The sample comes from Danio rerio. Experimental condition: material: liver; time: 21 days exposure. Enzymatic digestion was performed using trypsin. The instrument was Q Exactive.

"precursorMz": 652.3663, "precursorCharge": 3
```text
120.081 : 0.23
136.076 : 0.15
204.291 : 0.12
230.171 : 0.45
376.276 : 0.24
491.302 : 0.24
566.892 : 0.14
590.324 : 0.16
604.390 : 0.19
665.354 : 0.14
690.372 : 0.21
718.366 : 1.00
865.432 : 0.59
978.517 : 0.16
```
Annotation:
  376.276 y_1
  491.302 y_2
  604.390 y_3
  718.366 b_4
  865.432 b_5
  978.517 b_6
  690.372 a_4
  120.081 F immonium
  136.076 Y immonium
  230.171 intact tag
Proposed peptide: [+229.1629]-VMEEFLPLYLDK[+229.1629]
Estimated confidence: 0.99
Lower-ranked matches: none
Modifications: a TMT 6/10/11-plex tag on the N-terminus and a TMT 6/10/11-plex tag on K12; Molecular formula: C87[13C]8H149N15[15N]2O24S; Share of listed intensity explained: 86%; Protein match: Aldehyde dehydrogenase family 3 member A2b isoform X1 (aldh3a2b, A0AC58I8M7); Organism: Danio rerio; Measured neutral mass: 1954.077 Da